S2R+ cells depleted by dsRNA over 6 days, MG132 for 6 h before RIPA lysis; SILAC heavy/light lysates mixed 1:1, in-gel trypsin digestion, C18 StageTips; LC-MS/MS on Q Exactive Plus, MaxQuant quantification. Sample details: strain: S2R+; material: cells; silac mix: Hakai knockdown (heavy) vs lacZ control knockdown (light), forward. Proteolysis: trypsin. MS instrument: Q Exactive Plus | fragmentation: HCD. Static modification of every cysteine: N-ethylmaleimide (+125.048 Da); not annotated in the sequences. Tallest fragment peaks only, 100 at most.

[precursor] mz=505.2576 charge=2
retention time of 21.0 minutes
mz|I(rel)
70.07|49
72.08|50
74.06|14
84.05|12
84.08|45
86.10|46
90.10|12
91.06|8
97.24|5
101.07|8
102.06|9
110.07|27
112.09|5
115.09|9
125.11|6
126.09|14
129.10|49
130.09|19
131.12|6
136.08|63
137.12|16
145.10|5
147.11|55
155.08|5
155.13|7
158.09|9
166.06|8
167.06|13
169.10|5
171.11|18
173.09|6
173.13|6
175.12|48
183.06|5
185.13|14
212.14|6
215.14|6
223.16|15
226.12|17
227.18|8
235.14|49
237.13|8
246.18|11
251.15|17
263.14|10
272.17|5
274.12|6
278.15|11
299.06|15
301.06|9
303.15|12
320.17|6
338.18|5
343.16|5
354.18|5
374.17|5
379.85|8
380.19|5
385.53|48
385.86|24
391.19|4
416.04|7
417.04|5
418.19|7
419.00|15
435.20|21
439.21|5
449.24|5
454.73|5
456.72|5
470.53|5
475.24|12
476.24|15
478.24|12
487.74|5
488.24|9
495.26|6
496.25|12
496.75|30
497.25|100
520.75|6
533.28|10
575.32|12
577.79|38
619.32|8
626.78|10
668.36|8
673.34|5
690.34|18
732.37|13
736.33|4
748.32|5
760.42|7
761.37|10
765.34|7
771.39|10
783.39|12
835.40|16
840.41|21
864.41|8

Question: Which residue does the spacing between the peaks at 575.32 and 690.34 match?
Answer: Subtraction gives 115.02, which matches the residue mass of aspartate (D) (115.03).

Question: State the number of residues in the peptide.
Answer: 8 residues.

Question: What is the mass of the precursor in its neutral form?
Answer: A neutral mass of 1008.501 Da follows from (m/z − 1.00728) × 2.

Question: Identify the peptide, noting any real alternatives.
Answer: YRDALSER, probability 85%

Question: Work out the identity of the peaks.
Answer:
imm(Y)	136.08
y1	175.12
imm(L/I)	86.10
b3	435.20
y6	690.34
b7	835.40
imm(E-H2O)	84.05
y5	575.32
b2-NH3	303.15
parent-H2O++	496.25
imm(E)	102.06
y1-NH3	158.09
b5	619.32
b2	320.17
imm(R-NH3)	112.09
y3-NH3	374.17
y3	391.19

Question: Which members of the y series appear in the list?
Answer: y1, y3, y5 and y6.

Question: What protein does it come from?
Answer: Peptide-N(4)-(N-acetyl-beta-glucosaminyl)asparagine amidase (Pngl, Q7KRR5), residues 107 to 114.

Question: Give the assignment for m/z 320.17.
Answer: The signal at m/z 320.17 corresponds to b2, namely the first 2 residues (YR), charge 1+.

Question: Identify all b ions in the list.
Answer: b2, b3, b5 and b7.